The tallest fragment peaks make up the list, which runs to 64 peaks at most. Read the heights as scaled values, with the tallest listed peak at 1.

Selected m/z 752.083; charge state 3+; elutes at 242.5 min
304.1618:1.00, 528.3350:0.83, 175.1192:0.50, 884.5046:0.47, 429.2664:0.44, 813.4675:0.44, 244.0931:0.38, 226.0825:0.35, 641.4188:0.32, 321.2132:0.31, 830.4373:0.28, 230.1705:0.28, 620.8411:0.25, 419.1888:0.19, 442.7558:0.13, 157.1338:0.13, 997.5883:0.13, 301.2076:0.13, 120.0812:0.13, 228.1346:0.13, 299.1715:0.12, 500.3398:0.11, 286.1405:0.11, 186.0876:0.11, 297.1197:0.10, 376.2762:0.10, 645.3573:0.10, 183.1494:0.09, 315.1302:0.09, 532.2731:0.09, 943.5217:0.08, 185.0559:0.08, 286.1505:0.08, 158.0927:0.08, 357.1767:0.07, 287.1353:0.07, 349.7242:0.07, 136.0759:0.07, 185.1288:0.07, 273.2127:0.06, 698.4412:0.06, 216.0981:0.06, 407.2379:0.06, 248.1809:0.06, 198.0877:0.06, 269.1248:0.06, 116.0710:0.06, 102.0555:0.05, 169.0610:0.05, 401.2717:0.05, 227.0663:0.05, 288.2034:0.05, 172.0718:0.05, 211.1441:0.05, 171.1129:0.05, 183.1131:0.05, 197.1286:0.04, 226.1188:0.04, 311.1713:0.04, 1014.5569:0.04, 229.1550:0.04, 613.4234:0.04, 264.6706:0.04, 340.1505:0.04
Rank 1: (tmt)-AQVLGDALNEAIGQLLDER [0.99]
Elemental formula: C94[13C]4H165N26[15N]O33
Monoisotopic mass: 2253.2168 Da
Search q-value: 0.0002
Protein: Isocitrate dehydrogenase, NADP-dependent (IDH1, R1CPY1)
Residues: 660-678
Organism: Emiliania huxleyi
Ion assignments: [(102.0555, "imm(E)"), (157.1338, "AL-CO internal"), (158.0927, "y1-NH3"), (171.1129, "LG internal"), (175.1192, "y1"), (185.1288, "AL internal"), (186.0876, "GQ internal"), (216.0981, "NE-CO internal"), (226.0825, "NE-H2O internal"), (228.1346, "QV internal"), (230.1705, "whole tag"), (244.0931, "NE internal"), (273.2127, "a1"), (286.1405, "LGD internal"), (286.1505, "y2-H2O"), (287.1353, "y2-NH3"), (297.1197, "NEA-H2O internal"), (299.1715, "ALN internal"), (301.2076, "b1"), (304.1618, "y2"), (315.1302, "NEA internal"), (357.1767, "LNE internal"), (401.2717, "a2"), (419.1888, "y3"), (429.2664, "b2"), (500.3398, "a3"), (528.3350, "b3"), (532.2731, "y4"), (613.4234, "a4"), (641.4188, "b4"), (645.3573, "y5"), (698.4412, "b5"), (813.4675, "b6"), (830.4373, "y7"), (884.5046, "b7"), (943.5217, "y8"), (997.5883, "b8"), (1014.5569, "y9")]

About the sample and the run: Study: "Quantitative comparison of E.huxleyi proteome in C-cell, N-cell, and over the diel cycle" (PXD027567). The sample comes from Emiliania huxleyi. Enzyme: trypsin. Peptides were fragmented with HCD and the spectra were recorded on Q Exactive HF.